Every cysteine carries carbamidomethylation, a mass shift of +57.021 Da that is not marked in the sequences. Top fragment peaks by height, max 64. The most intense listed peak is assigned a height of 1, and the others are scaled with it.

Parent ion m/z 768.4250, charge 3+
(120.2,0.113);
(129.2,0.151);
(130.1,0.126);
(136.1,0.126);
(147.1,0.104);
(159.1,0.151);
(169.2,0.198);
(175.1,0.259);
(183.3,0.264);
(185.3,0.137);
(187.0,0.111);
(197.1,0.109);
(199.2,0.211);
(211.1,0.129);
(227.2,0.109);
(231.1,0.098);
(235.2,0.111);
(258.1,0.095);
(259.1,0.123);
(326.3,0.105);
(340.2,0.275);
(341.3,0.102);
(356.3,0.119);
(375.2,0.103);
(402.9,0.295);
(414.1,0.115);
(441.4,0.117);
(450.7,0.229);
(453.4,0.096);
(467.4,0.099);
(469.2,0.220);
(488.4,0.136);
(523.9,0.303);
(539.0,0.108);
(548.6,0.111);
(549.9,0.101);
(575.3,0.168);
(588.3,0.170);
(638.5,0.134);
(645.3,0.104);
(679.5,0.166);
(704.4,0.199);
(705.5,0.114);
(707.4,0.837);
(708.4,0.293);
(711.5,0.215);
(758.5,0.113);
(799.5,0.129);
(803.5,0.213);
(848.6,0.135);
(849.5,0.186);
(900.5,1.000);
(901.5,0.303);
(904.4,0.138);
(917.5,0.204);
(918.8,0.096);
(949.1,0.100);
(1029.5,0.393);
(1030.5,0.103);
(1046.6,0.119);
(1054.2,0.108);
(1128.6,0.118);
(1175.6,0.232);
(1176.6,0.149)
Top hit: TGVRPPVPLEEVEPVESIVTR (confident, 99%)
PTMs: none | Formula: C102H171N27O33 | Theoretical neutral mass: 2302.2533 Da | Bonds covered: 17 of 20 | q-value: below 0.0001 | Measured neutral mass: 2302.253 Da | Order not shown by the fragments: T1-G2, V19-T20
Interpreted peaks:
mz,ion
175.1,y1
375.2,y3
488.4,y4
575.3,y5
704.4,y6
803.5,y7
900.5,y8
1029.5,y9
1128.6,y10
848.6,y15^2+
159.1,b2
258.1,b3
414.1,b4
707.4,b7
402.9,b8^2+
917.5,b9
1046.6,b10
523.9,b10^2+
1175.6,b11
588.3,b11^2+
259.1,y2-17
705.5,y6 isotope
708.4,b7 isotope
901.5,y8 isotope
1030.5,y9 isotope
1176.6,b11 isotope

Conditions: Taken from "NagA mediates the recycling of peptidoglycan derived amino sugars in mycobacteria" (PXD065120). The biological material was derived from Mycolicibacterium smegmatis. Experimental condition: material: whole cells; medium: Middlebrook 7H9; time: mid-exponential phase (OD600 0.8); genotype: nagA deletion mutant. Proteins were proteolysed with trypsin. The peptides were measured on Orbitrap Fusion. Fragments were measured at unit resolution, so match them within 0.5 m/z.